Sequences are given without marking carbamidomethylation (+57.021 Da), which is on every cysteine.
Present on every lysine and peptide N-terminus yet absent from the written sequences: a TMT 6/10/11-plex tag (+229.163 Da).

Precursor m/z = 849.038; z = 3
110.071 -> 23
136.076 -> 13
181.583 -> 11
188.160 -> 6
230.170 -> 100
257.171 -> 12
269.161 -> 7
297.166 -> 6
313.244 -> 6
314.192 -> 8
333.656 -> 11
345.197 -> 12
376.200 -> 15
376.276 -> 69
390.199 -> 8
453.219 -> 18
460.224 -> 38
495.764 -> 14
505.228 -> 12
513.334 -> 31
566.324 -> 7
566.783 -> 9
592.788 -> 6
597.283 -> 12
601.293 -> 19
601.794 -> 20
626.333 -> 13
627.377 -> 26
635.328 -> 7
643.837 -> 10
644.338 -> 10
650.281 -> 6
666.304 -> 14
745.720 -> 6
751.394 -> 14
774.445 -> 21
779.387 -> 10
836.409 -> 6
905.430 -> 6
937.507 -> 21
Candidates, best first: {"DDHS[+79.9663]LGS[+79.9663]LNS[+79.9663]IYFNHK": "fairly confident, 95%"}
Molecular formula: C97[13C]8H162N25[15N]2O40P3
Species: Plasmodium falciparum
Observed mass: 2544.092 Da
Order not fixed by the main ion series: S4-I11
Fragment matches:
  110.071 Imm-H
  136.076 Imm-Y
  230.170 tag ion
  257.171 y2 2+
  314.192 y3 2+
  333.656 b4-H3PO4 2+
  345.197 b1
  376.276 y1
  390.199 b5-H3PO4 2+
  460.224 b2
  513.334 y2
  597.283 b3
  627.377 y3
  650.281 y13 3+
  666.304 b4-H3PO4
  774.445 y4
  779.387 b5-H3PO4
  836.409 b6-H3PO4
  937.507 y5

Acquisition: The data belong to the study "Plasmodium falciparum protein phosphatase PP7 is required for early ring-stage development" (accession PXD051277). The specimen is from Plasmodium falciparum 3D7. The sample: strain: 3D7 DiCre PP7-HA:loxP; material: schizonts (saponin-lysed parasite pellet); medium: RPMI 1640 with Albumax II in human erythrocytes; extract: SMOAC phosphopeptide enrichment, basic reversed-phase fractionation; tmt channels: vehicle (DMSO) vs rapamycin-induced PP7 disruption, 5 each; fraction: fraction 4. Peptides were produced with trypsin as the protease. Fragmentation was carried out by HCD, with Orbitrap Eclipse as the instrument.